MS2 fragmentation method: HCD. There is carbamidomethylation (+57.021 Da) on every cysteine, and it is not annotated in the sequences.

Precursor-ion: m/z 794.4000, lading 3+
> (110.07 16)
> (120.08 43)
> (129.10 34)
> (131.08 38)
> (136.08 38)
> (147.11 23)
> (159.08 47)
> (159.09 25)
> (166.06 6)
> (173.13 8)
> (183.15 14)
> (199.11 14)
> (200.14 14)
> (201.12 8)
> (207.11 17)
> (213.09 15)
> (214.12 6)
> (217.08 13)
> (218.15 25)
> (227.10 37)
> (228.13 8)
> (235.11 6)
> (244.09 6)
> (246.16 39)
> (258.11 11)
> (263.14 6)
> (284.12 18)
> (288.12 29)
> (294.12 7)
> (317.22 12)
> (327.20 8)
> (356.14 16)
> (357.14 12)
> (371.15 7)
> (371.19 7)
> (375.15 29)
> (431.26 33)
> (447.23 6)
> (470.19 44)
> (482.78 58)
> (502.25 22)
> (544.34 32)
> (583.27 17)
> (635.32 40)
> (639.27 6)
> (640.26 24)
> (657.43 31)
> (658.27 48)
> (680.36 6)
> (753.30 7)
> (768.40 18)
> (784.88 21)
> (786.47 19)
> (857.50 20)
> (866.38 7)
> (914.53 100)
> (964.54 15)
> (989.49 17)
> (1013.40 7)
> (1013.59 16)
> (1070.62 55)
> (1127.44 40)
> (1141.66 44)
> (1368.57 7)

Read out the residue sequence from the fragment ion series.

The precursor appears at m/z 794.4000 with charge 3+; its neutral mass is 2380.178 Da.

Take water plus a proton (19.018) as the start and read the y series from the C-terminus:
y1 147.11: +128.09 = K
y2 218.15: +71.04 = A
y3 317.22: +99.07 = V
y4 431.26: +114.04 = N
y5 544.34: +113.08 = L/I
y6 657.43: +113.09 = L/I
y7 786.47: +129.04 = E
y8 857.50: +71.03 = A
y9 914.53: +57.03 = G
y10 1013.59: +99.06 = V
y11 1070.62: +57.03 = G
y12 1141.66: +71.04 = A
Last y -> MH+ (whole peptide): 1239.53 = unidentified residues

Here is the b series, read from the N-terminus and starting from a proton (1.007):
b2 159.08: +158.07 = a gap consistent with A + S, or G + T
b3 288.12: +129.04 = E
b4 375.15: +87.03 = S
b 658.27: +283.12 = a gap consistent with P + W
b 1013.40: +355.13 = unidentified residues
b 1127.44: +114.04 = N
b 1368.57: +241.13 = a gap consistent with L/I + Q

From b 1127.44, y 1141.66 and the neutral mass: 113.09 = L/I

What the steps support is [158.07 Da]ES[283.12 Da][355.13 Da]NLAGVGAELLNVAK; they leave the rest open. Each L may be isoleucine.

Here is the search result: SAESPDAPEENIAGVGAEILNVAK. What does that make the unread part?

SA accounts for the 158.07 gap (calc. 158.069).
PDA accounts for the 283.12 gap (calc. 283.117).
PEE accounts for the 355.13 gap (calc. 355.138).
Peptide mass: 2380.176 Da (calculated).

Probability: 99%
Interpreted peaks:
129.10	y1-H2O
131.08	a2
147.11	y1
159.08	b2
199.11	int PE-CO
200.14	y2-H2O
201.12	y2-NH3
213.09	int PD
214.12	int NV
217.08	int ES
218.15	y2
227.10	int PE
228.13	int NI
244.09	int EN
258.11	int GAE
284.12	int PDA
288.12	b3
317.22	y3
327.20	int LNV
356.14	int PEE
357.14	b4-H2O
371.19	int GAEI
375.15	b4
431.26	y4
470.19	int PEEN
544.34	y5
583.27	int PEENI
657.43	y6
658.27	b7
786.47	y7
857.50	y8
914.53	y9
1013.40	b10
1013.59	y10
1070.62	y11
1127.44	b11
1141.66	y12
1368.57	b14